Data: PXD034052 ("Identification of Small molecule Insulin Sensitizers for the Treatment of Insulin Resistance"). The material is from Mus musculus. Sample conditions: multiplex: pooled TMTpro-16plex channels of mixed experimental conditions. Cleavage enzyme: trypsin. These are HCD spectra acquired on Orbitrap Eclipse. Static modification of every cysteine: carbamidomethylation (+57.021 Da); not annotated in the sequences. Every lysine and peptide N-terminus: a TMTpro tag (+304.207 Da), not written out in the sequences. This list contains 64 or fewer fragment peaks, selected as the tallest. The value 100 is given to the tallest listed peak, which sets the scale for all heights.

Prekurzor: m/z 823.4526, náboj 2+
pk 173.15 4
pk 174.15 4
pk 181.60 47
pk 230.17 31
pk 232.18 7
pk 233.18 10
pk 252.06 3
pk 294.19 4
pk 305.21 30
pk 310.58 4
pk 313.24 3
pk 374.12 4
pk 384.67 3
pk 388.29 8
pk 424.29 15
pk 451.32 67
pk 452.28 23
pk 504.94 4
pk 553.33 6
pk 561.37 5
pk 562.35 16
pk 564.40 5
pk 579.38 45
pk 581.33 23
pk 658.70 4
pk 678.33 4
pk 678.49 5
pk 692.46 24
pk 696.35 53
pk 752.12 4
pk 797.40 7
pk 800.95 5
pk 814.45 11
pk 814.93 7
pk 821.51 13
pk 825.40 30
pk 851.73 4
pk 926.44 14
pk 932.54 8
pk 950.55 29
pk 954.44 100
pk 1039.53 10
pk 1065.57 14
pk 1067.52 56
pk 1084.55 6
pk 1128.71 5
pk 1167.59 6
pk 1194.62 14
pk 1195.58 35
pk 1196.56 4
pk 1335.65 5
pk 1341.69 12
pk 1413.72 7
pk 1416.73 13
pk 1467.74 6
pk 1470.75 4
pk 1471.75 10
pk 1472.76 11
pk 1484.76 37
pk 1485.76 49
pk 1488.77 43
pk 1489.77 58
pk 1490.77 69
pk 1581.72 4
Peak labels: y1+ +K at 451.32 | y2+ +Q at 579.38 | y3+ +I at 692.46 | y4+ +E at 821.51 | y5+ +E at 950.55 | y6+ +D at 1065.57 | y7+ +E at 1194.62 | b1+ +F at 452.28 | b2+ +E at 581.33 | b3+ +D at 696.35 | b4+ +E at 825.40 | b5+ +E at 954.44 | b6+ +I at 1067.52 | b7+ +Q at 1195.58 | y2-H2O+ at 561.37 | y2-NH3+ at 562.35 | y5-H2O+ at 932.54 | a1+ at 424.29 | a2+ at 553.33 | a4+ at 797.40 | a5+ at 926.44 | a6+ at 1039.53 | a7+ at 1167.59 | parent-H2O++ at 814.45 | parent-NH3++ at 814.93 | internal-EDE at 374.12 | intact tag at 305.21
Sequence: FEDEEIQK
Estimated probability: 0.99
Calculated monoisotopic mass: 1644.8856 Da
Mass error: +3.1 ppm
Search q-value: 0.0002
Organism: Mus musculus
Measured neutral mass: 1644.891 Da
Cleavage: one end was not made by the enzyme
Residues whose order the peaks leave open: none